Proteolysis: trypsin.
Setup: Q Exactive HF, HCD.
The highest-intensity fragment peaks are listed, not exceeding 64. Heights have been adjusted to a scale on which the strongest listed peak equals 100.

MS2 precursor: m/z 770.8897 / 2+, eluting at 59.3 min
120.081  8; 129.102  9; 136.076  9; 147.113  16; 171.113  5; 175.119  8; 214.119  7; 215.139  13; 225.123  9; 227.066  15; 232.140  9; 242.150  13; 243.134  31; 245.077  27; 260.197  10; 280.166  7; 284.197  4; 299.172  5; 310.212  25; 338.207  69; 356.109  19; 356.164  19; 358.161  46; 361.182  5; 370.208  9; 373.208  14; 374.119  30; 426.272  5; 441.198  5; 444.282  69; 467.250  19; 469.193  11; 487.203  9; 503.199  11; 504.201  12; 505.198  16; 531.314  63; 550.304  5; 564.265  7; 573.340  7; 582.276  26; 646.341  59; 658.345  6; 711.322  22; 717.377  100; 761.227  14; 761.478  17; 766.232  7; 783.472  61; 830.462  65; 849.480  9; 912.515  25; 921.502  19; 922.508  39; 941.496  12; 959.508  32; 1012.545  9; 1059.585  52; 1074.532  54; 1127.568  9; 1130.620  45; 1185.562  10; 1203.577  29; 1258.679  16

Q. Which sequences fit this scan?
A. [Gln->pyro-Glu]-QLIEDELADSPSLK (prob. 99%)

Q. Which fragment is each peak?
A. [(129.102, "y1-H2O"), (147.113, "y1"), (215.139, "int(IE-CO)"), (225.123, "b2"), (227.066, "int(ED-H2O)"), (243.134, "int(IE)"), (245.077, "int(ED)"), (260.197, "y2"), (310.212, "a3"), (338.207, "b3"), (356.109, "int(EDE-H2O)"), (358.161, "int(IED)"), (374.119, "int(EDE)"), (426.272, "y4-H2O"), (444.282, "y4"), (467.250, "b4"), (487.203, "int(IEDE)"), (531.314, "y5"), (564.265, "b5-H2O"), (582.276, "b5"), (646.341, "y6"), (711.322, "b6"), (717.377, "y7"), (830.462, "y8"), (941.496, "y9-H2O"), (959.508, "y9"), (1074.532, "y10"), (1185.562, "y11-H2O"), (1203.577, "y11")]
Probably co-isolated: LGIQAFEPILVEGR (2+), giving b2 171.113, y1 175.119, y2 232.140, b3 284.197, y3 361.182, y7 783.472, y8 912.515, y9 1059.585, y10 1130.620, y11 1258.679